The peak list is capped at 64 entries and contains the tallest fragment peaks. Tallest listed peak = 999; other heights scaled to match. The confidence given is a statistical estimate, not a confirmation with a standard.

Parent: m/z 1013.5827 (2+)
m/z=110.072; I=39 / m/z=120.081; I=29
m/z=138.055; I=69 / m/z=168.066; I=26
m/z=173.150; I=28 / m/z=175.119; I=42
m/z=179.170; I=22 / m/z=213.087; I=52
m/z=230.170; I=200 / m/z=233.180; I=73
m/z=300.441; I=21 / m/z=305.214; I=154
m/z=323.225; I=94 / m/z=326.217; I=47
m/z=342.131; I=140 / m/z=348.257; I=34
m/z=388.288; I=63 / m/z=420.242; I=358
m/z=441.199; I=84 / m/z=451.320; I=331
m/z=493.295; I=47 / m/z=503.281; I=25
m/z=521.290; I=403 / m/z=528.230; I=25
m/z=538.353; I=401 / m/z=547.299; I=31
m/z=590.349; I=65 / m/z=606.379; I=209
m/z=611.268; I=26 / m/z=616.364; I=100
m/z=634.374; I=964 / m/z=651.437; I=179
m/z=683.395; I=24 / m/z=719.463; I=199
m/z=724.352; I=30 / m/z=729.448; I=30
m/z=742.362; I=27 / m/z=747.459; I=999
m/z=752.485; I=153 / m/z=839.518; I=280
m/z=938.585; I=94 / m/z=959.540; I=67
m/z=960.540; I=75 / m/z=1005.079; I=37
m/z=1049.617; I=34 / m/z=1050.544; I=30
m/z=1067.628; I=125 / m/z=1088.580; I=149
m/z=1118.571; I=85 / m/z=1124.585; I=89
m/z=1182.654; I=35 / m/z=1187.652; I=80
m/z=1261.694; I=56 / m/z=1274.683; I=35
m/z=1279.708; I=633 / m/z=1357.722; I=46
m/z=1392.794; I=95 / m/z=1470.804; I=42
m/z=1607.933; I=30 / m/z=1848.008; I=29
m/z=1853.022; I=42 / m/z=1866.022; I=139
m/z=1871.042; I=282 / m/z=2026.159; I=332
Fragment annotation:
451.320  y1 +K(tmtpro)
538.353  y2 +S
651.437  y3 +L
752.485  y4 +T
839.518  y5 +S
938.585  y6 +V
1067.628  y7 +E
1182.654  y8 +D
1279.708  y9 +P
1392.794  y10 +L
420.242  b1 +(tmtpro)-D
521.290  b2 +T
634.374  b3 +L
747.459  b4 +L
959.540  b6 +PD
1088.580  b7 +E
1187.652  b8 +V
1274.683  b9 +S
1049.617  y7-H2O
1261.694  y9-H2O
503.281  b2-H2O
616.364  b3-H2O
729.448  b4-H2O
1357.722  b10-H2O
1470.804  b11-H2O
493.295  a2
606.379  a3
719.463  a4
1005.079  precursor-NH3++
2026.159  precursor
213.087  int(PD)
342.131  int(PDE)
441.199  int(PDEV)
528.230  int(PDEVS)
305.214  whole tag
960.540  b6 isotope
Peptide matches: {"(tmtpro)-DTLLPDEVSTLSK(tmtpro)": "99%"}
Molecular formula: C77[13C]14H154N16[15N]4O30; Monoisotopic mass: 2025.1491 Da; Precursor mass error: +0.9 ppm; Matched intensity: 81%; Bond coverage: 12 of 12; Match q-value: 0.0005; Protein match: Reticulon-4 (RTN4, Q9NQC3)

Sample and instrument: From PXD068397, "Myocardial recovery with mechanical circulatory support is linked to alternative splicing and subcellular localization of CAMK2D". Sample species: Homo sapiens. Digestion of the proteins employed trypsin. Measurements were performed with Q Exactive HF-X as the instrument. Fragment peaks have been charge-reduced to 1+ wherever their charge could be determined.